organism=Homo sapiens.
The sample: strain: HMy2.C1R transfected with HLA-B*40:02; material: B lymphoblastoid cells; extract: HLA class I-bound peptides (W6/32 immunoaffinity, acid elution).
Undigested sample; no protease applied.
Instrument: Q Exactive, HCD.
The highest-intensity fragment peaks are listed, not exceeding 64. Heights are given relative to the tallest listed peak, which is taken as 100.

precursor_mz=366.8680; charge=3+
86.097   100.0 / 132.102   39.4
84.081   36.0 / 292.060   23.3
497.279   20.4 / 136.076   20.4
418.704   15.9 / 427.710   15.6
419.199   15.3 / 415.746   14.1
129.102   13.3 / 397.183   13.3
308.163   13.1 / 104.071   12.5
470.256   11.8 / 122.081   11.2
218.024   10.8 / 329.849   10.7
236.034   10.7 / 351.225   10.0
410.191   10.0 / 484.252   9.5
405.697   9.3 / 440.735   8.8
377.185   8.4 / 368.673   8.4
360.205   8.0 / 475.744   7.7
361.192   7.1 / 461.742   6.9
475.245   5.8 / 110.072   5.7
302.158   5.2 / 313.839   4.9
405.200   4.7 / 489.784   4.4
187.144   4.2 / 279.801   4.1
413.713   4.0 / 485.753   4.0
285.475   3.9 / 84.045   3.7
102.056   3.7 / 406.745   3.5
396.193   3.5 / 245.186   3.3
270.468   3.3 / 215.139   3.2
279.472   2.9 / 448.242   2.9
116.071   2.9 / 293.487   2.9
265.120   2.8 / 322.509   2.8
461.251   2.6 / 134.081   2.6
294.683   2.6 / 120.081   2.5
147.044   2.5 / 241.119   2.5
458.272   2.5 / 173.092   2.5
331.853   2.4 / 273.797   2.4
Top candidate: KESDRHTLL
Assignment confidence: 98%
Modified residues: none
Share of listed intensity explained: 48%
Cleavages seen: 5 of 8
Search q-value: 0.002
From protein: Translocation protein SEC63 homolog (SEC63, Q9UGP8)
Taxon: Homo sapiens
Residues the ladder does not order: E2-S3, D4-H6
Fragment matches: 84.045: E-H2O immonium, 84.081: K-NH3 immonium, 86.097: L/I immonium, 102.056: E immonium, 110.072: H immonium, 132.102: y1, 173.092: b3(2+), 187.144: internal TL-CO, 215.139: internal TL, 241.119: b2-NH3, 245.186: y2, 361.192: p-NH3(3+), 368.673: b6-NH3(2+), 377.185: b6(2+), 418.704: b7-H2O(2+), 419.199: b7-NH3(2+), 427.710: b7(2+), 475.245: b8-H2O(2+), 484.252: b8(2+), 485.753: y8(2+)